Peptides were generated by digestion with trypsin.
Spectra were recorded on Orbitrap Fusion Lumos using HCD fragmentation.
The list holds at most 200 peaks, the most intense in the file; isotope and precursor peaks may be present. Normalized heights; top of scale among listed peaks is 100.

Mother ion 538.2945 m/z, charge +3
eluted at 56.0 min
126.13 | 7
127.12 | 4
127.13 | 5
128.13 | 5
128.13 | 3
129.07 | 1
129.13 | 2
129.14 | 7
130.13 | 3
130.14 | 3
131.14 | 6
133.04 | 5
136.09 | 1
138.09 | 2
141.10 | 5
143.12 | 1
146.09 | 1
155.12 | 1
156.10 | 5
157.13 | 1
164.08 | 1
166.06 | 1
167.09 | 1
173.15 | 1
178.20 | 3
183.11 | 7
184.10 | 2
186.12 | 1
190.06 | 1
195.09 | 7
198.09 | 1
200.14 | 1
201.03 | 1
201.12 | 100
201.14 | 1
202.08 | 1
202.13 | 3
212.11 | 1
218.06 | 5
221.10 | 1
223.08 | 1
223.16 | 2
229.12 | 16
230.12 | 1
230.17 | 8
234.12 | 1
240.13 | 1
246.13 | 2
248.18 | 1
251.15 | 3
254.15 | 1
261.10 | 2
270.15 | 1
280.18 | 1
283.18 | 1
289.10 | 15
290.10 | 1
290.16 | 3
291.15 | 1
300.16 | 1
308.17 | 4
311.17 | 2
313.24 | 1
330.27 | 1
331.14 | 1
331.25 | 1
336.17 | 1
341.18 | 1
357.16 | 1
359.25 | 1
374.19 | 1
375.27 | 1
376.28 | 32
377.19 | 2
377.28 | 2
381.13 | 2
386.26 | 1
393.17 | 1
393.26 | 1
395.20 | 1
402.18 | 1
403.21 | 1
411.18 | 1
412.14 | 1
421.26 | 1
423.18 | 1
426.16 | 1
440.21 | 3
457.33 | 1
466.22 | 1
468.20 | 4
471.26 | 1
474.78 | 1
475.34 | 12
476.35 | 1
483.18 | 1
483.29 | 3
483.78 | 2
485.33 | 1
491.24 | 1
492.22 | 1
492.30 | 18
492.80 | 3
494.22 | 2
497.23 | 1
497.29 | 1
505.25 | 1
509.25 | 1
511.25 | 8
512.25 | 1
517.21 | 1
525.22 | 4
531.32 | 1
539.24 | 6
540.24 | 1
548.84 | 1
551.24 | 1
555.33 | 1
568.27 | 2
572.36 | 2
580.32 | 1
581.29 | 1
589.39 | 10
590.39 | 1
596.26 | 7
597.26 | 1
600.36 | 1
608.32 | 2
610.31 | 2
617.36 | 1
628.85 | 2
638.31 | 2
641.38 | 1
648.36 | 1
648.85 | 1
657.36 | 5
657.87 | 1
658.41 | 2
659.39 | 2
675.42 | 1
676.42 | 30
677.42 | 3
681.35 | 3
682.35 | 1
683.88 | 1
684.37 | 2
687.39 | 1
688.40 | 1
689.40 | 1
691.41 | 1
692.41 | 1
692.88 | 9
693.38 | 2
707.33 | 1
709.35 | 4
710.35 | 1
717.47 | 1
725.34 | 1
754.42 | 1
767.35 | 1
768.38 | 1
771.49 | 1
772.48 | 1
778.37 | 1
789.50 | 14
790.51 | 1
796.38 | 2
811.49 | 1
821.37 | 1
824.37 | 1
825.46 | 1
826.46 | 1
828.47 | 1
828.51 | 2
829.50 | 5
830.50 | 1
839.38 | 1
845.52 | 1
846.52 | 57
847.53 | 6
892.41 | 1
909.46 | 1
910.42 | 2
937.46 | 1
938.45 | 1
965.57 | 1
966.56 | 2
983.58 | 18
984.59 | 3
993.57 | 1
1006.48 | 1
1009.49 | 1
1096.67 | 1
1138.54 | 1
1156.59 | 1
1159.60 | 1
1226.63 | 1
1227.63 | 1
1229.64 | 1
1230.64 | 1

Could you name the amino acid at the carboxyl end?
Lysine (K)

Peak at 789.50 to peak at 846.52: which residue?
Gap: 57.02 | Match: glycine (G) | Residue mass: 57.02

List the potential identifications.
1. DLAGC(cam)IHGLSNVK(tmt) [99%]

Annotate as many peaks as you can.
reporter at 126.13, reporter at 127.12, reporter at 127.13, reporter at 128.13, reporter at 128.13, internal-AG at 129.07, reporter at 129.13, reporter at 129.14, reporter at 130.13, reporter at 130.14, reporter at 131.14, imm(C(cam)) at 133.04, internal-HG-CO at 167.09, internal-GC(cam)-CO at 190.06, internal-HG at 195.09, a2 at 201.12, internal-SN at 202.08, a2 13C at 202.13, internal-GC(cam) at 218.06, internal-IH-CO at 223.16, b2 at 229.12, b2 13C at 230.12, intact tag at 230.17, internal-IH at 251.15, internal-AGC(cam) at 289.10, internal-AGC(cam) 13C at 290.10, b3 at 300.16, internal-IHG at 308.17, internal-GC(cam)I at 331.14, y1-NH3 at 359.25, y1 at 376.28, y1 13C at 377.28, internal-HGLS at 395.20, internal-LAGC(cam) at 402.18, internal-C(cam)IH at 411.18, internal-IHGL at 421.26, y2-H2O at 457.33, internal-GC(cam)IH at 468.20, y2 at 475.34, y2 13C at 476.35, y7-H2O^2 at 483.29, y7-NH3^2 at 483.78, y7^2 at 492.30, y7^2 13C at 492.80, b5 at 517.21, y8^2 at 548.84, y3-NH3 at 572.36, y3 at 589.39, y3 13C at 590.39, y9^2 at 628.85, y10-H2O^2 at 648.36, y10-NH3^2 at 648.85, y10^2 at 657.36, y10^2 13C at 657.87, y4-H2O at 658.41, y4-NH3 at 659.39, y4 at 676.42, y4 13C at 677.42, y11-H2O^2 at 683.88, y11-NH3^2 at 684.37, y11^2 at 692.88, y11^2 13C at 693.38, b7 at 767.35, y5-H2O at 771.49, y5-NH3 at 772.48, y5 at 789.50, y5 13C at 790.51, a8 at 796.38, b8 at 824.37, y6-H2O at 828.51, y6-NH3 at 829.50, y6-NH3 13C at 830.50, y6 at 846.52, y6 13C at 847.53, a9 at 909.46, b9 at 937.46, b9 13C at 938.45, y7-H2O at 965.57, y7-NH3 at 966.56, y7 at 983.58, y7 13C at 984.59, b10-H2O at 1006.48, y8 at 1096.67, b11 at 1138.54

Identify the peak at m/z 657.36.
Identity of m/z 657.36: y10^2 - the last 10 residues (GCIHGLSNVK), charge 2+.